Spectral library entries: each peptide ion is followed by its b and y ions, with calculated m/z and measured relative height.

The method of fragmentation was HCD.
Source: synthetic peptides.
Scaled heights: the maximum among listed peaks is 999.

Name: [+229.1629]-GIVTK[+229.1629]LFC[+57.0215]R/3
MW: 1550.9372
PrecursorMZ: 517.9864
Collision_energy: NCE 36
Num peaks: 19
175.1190 659 y1
287.1917 130 b1
335.1496 70 y2
400.2757 280 b2
476.7836 50 y5²⁺
479.3285 999 b5²⁺
482.2180 80 y3
499.3441 230 b3
527.3074 120 y6²⁺
535.8705 969 b6²⁺
576.8417 200 y7²⁺
595.3021 120 y4
600.3918 80 b4
609.4047 729 b7²⁺
633.3837 150 y8²⁺
689.4200 509 b8²⁺
952.5600 30 y5
1053.6077 70 y6
1152.6760 50 y7

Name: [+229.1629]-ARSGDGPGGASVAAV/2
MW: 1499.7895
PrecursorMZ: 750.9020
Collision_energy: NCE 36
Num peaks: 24
118.0863 50 y1
189.1234 100 y2
260.1605 30 y3
435.7352 10 b7²⁺
457.3084 20 b2
464.2459 30 b8²⁺
492.7567 90 b9²⁺
528.2752 270 b10²⁺
544.3405 10 b3
571.7912 999 b11²⁺
601.3619 10 b4
621.3254 809 b12²⁺
656.8440 979 b13²⁺
692.3625 320 b14²⁺
716.3889 440 b5
728.3937 10 y9
773.4103 40 b6
785.4152 50 y10
927.4846 20 b8
984.5060 30 b9
1055.5431 50 b10
1142.5752 120 b11
1241.6436 30 b12
1312.6807 30 b13

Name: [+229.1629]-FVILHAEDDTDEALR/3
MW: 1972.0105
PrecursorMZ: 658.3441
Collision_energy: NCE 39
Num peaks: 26
175.1190 200 y1
288.2030 30 y2
359.2401 120 y3
377.2386 170 b1
420.2707 270 b5²⁺
455.7892 80 b6²⁺
476.3070 539 b2
488.2827 310 y4
520.3105 40 b7²⁺
577.8240 50 b8²⁺
589.3911 889 b3
603.3097 60 y5
635.3375 40 b9²⁺
636.2786 80 y11²⁺
685.8613 20 b10²⁺
702.4752 999 b4
704.3574 240 y6
743.3748 50 b11²⁺
807.8961 30 b12²⁺
819.3843 200 y7
839.5341 20 b5
934.4113 180 y8
1063.4539 230 y9
1134.4910 350 y10
1271.5498 60 y11
1384.6339 10 y12

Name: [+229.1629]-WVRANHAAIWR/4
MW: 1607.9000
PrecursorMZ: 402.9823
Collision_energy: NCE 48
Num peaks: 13
175.1190 999 y1
336.2132 406 b3²⁺
361.1983 362 y2
371.7317 66 b4²⁺
416.2495 373 b1
428.7532 439 b5²⁺
434.2328 33 y7²⁺
474.2823 220 y3
497.2826 66 b6²⁺
515.3179 187 b2
545.3195 220 y4
616.3566 66 y5
856.4991 55 b5

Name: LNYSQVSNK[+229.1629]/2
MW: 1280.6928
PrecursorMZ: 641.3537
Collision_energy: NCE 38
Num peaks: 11
228.1343 609 b2
376.2757 300 y1
391.1976 100 b3
478.2296 50 b4
490.3187 230 y2
577.3507 999 y3
606.2882 10 b5
676.4191 440 y4
804.4777 140 y5
891.5097 210 y6
1054.5730 50 y7

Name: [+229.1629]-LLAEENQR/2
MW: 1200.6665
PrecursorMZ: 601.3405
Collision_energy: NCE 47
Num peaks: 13
175.1190 829 y1
303.1775 190 y2
343.2543 999 b1
417.2205 330 y3
456.3383 709 b2
527.3754 529 b3
546.2631 220 y4
656.4180 410 b4
675.3057 40 y5
746.3428 110 y6
785.4606 120 b5
859.4268 120 y7
899.5035 20 b6

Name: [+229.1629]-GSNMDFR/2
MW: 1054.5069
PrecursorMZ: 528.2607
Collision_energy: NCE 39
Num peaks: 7
175.1190 150 y1
287.1917 30 b1
322.1874 999 y2
374.2237 30 b2
488.2666 120 b3
619.3071 60 b4
734.3340 450 b5

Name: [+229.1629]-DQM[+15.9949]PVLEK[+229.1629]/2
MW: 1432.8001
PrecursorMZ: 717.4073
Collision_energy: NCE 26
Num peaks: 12
345.1971 599 b1
376.2757 579 y1
473.2557 300 b2
505.3183 240 y2
618.4024 290 y3
620.2911 649 b3
814.5236 999 y5
816.4123 180 b5
929.4964 150 b6
961.5590 140 y6
1058.5389 320 b7
1089.6176 230 y7